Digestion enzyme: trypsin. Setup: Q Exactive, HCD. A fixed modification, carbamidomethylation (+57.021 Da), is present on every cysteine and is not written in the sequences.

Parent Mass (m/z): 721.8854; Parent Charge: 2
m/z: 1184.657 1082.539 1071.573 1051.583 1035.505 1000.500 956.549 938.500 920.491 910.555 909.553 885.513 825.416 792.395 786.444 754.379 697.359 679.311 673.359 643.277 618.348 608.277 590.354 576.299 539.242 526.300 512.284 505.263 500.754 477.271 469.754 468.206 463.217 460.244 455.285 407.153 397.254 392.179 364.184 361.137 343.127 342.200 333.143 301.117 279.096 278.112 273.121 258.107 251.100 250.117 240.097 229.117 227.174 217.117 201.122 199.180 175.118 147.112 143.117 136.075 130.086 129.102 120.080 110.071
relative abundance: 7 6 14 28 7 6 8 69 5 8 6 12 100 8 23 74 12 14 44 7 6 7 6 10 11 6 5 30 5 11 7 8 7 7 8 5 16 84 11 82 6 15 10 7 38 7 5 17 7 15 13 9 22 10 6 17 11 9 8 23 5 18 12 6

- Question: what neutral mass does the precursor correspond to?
  M = (m/z − 1.00728) × 2 = 1441.756 Da.

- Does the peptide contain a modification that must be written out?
  None to report.

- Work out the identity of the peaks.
  110.07 immonium H; 129.10 y1-H2O; 130.09 y1-NH3; 136.08 immonium Y; 147.11 y1; 199.18 internal IL-CO; 201.12 internal DI-CO; 227.17 internal IL; 229.12 internal DI; 251.10 a2; 279.10 b2; 342.20 internal DIL; 364.18 a3; 392.18 b3; 397.25 y3; 455.29 internal DILL; 469.75 y9^2+; 477.27 a4; 505.26 b4; 512.28 y4; 526.30 y10^2+; 590.35 a5; 618.35 b5; 697.36 y6; 754.38 y7; 825.42 y8; 920.49 y9-H2O; 938.50 y9; 1051.58 y10

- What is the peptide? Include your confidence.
  YDILLAGGQDHLK
Certainty: 99%

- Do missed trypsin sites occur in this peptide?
  None were missed.